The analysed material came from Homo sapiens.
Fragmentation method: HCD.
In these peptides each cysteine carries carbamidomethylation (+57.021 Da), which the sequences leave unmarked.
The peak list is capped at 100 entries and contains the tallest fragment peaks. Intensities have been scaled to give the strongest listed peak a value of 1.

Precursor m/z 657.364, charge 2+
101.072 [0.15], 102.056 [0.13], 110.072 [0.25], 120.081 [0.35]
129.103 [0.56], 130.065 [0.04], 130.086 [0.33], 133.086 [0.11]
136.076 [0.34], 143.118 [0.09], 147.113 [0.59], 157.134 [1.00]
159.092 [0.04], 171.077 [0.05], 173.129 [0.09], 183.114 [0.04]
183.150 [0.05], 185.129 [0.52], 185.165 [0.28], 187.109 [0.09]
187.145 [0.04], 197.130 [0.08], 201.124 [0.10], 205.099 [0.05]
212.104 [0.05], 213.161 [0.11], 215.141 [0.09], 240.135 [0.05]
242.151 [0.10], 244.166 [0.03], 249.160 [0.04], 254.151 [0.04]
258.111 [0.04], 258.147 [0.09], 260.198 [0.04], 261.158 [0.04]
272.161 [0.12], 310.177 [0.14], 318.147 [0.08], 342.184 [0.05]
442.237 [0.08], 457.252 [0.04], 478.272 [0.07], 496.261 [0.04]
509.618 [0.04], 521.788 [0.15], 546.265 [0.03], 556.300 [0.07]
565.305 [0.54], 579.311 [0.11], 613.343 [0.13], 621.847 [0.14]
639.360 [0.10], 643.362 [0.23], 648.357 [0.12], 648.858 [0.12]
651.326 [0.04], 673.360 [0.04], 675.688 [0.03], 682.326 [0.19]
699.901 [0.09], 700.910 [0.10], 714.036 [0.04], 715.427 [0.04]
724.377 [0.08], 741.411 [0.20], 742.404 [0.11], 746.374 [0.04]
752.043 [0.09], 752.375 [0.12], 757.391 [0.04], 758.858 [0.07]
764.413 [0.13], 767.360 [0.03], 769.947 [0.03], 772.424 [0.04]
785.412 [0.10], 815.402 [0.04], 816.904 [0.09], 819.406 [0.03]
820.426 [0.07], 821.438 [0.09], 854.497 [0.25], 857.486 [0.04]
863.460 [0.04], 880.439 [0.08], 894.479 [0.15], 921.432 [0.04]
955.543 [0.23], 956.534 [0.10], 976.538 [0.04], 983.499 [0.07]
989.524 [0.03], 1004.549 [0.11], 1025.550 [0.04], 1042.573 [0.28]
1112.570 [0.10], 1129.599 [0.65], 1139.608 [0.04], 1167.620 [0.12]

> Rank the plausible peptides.
- ALSSTIQRFYK [0.99]

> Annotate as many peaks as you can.
157.134 → a2
1129.599 → y9
147.113 → y1
129.103 → y1-18
565.305 → y9^2
185.129 → b2
120.081 → immonium F
136.076 → immonium Y
130.086 → y1-17
1042.573 → y8
854.497 → y6
955.543 → y7
741.411 → y5
101.072 → immonium Q
521.788 → y8^2
621.847 → y10^2
310.177 → y2
613.343 → y4
648.858 → precursor-17^2
272.161 → b3
648.357 → precursor-18^2
1167.620 → b10
1004.549 → b9
201.124 → internal-LS
1112.570 → y9-17
242.151 → internal-IQ
173.129 → internal-LS-28
215.141 → internal-TI
197.130 → internal-TI-18
724.377 → y5-17
478.272 → y7^2
556.300 → y9-18^2
1025.550 → y8-17
254.151 → b3-18
857.486 → b8
183.114 → internal-LS-18
187.145 → internal-TI-28
244.166 → a3

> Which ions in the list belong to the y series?
y1, y2, y4, y5, y6, y7, y8, y9 and y10.

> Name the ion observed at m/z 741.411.
The ion y5 accounts for m/z 741.411: the last 5 residues (QRFYK), charge 1+.